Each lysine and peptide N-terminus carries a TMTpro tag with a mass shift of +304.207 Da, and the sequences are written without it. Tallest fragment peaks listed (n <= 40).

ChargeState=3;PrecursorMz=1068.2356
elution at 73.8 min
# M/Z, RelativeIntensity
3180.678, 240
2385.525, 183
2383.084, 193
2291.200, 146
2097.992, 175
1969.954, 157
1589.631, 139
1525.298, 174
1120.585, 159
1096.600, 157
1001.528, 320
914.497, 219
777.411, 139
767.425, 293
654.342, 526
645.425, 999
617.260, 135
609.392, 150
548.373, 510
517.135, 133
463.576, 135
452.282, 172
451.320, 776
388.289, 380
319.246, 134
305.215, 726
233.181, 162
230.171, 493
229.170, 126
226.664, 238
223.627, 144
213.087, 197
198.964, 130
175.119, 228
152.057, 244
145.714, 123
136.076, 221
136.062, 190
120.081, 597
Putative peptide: FSDLFSLAEEYEDSSTKPPK [90%]
Modifications: only the fixed ones
Calculated monoisotopic mass: 3201.6903 Da
Share of listed intensity explained: 52%
Cleavages seen: 8 of 19
Protein match: Integrator complex subunit 3 (INTS3, Q68E01)
Species: Homo sapiens
Annotation:
* 451.320 = y1
* 548.373 = y2
* 645.425 = y3
* 452.282 = b1
* 654.342 = b3
* 767.425 = b4
* 914.497 = b5
* 1001.528 = b6
* 1096.600 = b7-H2O
* 120.081 = imm F
* 136.076 = imm Y
* 305.215 = whole tag

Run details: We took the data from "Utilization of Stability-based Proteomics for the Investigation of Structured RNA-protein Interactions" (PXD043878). Derived from Homo sapiens. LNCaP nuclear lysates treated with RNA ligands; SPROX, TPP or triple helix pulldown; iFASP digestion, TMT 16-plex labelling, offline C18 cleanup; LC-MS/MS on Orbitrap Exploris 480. Recorded for this sample: strain: LNCaP; material: nuclear lysate. The digestion used trypsin. MS2 spectra: HCD, acquired on Orbitrap Exploris 480.